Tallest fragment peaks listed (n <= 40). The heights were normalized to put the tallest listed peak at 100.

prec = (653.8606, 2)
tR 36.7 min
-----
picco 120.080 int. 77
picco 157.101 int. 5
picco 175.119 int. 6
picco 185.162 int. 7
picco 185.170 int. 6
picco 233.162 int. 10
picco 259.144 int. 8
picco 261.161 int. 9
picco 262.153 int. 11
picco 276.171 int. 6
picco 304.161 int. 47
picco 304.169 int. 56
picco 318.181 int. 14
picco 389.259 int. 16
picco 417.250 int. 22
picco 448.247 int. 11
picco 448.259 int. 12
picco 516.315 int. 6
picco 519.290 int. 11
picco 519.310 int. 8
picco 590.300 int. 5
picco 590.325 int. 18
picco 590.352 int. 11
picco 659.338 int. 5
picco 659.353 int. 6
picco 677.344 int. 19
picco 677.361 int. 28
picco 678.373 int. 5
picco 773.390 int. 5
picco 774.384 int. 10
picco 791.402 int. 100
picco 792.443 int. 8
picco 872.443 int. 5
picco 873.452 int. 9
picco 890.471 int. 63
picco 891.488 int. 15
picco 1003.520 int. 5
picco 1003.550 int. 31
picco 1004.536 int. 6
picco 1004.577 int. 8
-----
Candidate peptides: {"VGFLVNSAASVSR": "99%"}
Mods: none
Molecular formula: C57H95N17O18
Share of listed intensity explained: 78%
Backbone bonds with an ion: 10 of 12
Neutral mass: 1305.707 Da
Peak annotations:
-----
picco 120.080 int. 77 = imm. F
picco 157.101 int. 5 = b2
picco 175.119 int. 6 = y1
picco 185.162 int. 7 = ?
picco 185.170 int. 6 = ?
picco 233.162 int. 10 = int(FL-28)
picco 259.144 int. 8 = ?
picco 261.161 int. 9 = int(FL)
picco 262.153 int. 11 = y2
picco 276.171 int. 6 = a3
picco 304.161 int. 47 = ?
picco 304.169 int. 56 = b3
picco 318.181 int. 14 = int(GFL)
picco 389.259 int. 16 = a4
picco 417.250 int. 22 = b4
picco 448.247 int. 11 = y4
picco 448.259 int. 12 = ?
picco 516.315 int. 6 = b5
picco 519.290 int. 11 = y5
picco 519.310 int. 8 = ?
picco 590.300 int. 5 = ?
picco 590.325 int. 18 = y6
picco 590.352 int. 11 = ?
picco 659.338 int. 5 = ?
picco 659.353 int. 6 = y7-18
picco 677.344 int. 19 = ?
picco 677.361 int. 28 = y7
picco 678.373 int. 5 = y7 iso1
picco 773.390 int. 5 = y8-18
picco 774.384 int. 10 = y8-17
picco 791.402 int. 100 = y8
picco 792.443 int. 8 = ?
picco 872.443 int. 5 = y9-18
picco 873.452 int. 9 = y9-17
picco 890.471 int. 63 = y9
picco 891.488 int. 15 = y9 iso1
picco 1003.520 int. 5 = ?
picco 1003.550 int. 31 = y10
picco 1004.536 int. 6 = ?
picco 1004.577 int. 8 = ?
-----

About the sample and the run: Sample from Vitis vinifera. The sample: material: leaf apoplastic fluid; extract: apoplastic proteins, methanol/ammonium acetate precipitated, in-gel trypsin digest. The proteins had been digested by trypsin. Acquisition instrument: TripleTOF 6600.